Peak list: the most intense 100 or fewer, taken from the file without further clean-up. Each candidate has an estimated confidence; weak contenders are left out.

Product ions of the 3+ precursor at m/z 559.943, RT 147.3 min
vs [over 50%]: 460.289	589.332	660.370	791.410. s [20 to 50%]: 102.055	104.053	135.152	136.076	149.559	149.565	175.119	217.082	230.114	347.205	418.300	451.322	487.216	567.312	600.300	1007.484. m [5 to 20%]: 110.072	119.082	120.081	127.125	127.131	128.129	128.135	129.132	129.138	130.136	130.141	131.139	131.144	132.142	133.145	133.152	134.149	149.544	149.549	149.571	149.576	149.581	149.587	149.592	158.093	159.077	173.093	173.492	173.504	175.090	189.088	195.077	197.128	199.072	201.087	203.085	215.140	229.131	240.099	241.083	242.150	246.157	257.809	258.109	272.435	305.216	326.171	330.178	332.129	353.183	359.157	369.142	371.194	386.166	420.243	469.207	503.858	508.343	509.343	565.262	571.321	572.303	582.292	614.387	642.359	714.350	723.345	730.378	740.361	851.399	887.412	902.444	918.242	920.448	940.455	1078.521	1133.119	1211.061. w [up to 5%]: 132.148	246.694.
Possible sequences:
#1 [TMTpro]-DFM[Oxidation]IQGGDFTAR, probability 0.90
Molecular formula: C67[13C]7H113N17[15N]2O23S; Intensity explained: 27%; Bonds covered: 8 of 11; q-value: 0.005; Protein: Peptidyl-prolyl cis-trans isomerase C (Ppic, P30412); Protein positions: 93-104; Organism: Mus musculus; Precursor neutral mass: 1676.807 Da; Order taken from the database: G6-F9
Peak labels: 104.053: imm. M | 120.081: imm. F | 127.125: reporter | 127.131: reporter | 128.129: reporter | 128.135: reporter | 129.132: reporter | 129.138: reporter | 130.136: reporter | 130.141: reporter | 131.139: reporter | 131.144: reporter | 132.142: reporter | 132.148: reporter | 133.145: reporter | 133.152: reporter | 134.149: reporter | 135.152: reporter | 158.093: y1-NH3 | 175.119: y1 | 229.131: y2-NH3 | 246.157: y2 | 305.216: tag ion | 330.178: y3-NH3 | 347.205: y3 | 420.243: b1 | 567.312: b2 | 714.350: b3 | 723.345: y7 | 851.399: y8

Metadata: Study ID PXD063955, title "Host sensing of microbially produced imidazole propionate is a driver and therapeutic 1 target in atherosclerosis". The sample originates from Mus musculus. Protease for the digest: trypsin. Data were collected with HCD fragmentation on Orbitrap Fusion.